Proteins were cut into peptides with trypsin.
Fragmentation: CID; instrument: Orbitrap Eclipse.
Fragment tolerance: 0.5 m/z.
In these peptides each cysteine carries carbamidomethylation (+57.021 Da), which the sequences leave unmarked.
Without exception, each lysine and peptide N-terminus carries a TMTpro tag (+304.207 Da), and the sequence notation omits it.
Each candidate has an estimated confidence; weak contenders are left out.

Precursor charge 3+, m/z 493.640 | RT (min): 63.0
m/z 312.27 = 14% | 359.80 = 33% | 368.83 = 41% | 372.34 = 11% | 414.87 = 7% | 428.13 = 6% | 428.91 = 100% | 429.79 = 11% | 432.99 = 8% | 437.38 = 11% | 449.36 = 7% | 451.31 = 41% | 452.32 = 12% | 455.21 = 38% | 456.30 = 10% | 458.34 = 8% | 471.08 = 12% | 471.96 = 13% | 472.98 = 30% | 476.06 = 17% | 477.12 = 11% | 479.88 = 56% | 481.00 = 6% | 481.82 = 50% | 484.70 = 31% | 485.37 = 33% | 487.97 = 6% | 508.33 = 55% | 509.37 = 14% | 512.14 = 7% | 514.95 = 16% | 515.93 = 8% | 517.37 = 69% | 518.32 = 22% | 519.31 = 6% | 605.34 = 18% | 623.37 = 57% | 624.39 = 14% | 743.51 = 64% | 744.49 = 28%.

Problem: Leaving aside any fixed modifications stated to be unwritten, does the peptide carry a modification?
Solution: No, nothing to report.

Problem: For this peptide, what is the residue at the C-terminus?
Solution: That is lysine (K).

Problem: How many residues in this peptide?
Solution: 8 residues long.

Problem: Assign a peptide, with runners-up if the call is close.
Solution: EPLVLDGK (0.98)

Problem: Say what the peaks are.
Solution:
y3++	312.27
y4++	368.83
b4++	372.34
b5++	428.91
y1	451.31
y1 iso1	452.32
precursor-H2O+++	487.97
y2	508.33
y2 iso1	509.37
y3-H2O	605.34
y3	623.37
y3 iso1	624.39
b4	743.51
b4 iso1	744.49

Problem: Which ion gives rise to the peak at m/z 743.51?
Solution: You are looking at b4 at m/z 743.51, which corresponds to the first 4 residues (EPLV), charge 1+.

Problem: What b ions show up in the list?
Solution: b4 and b5.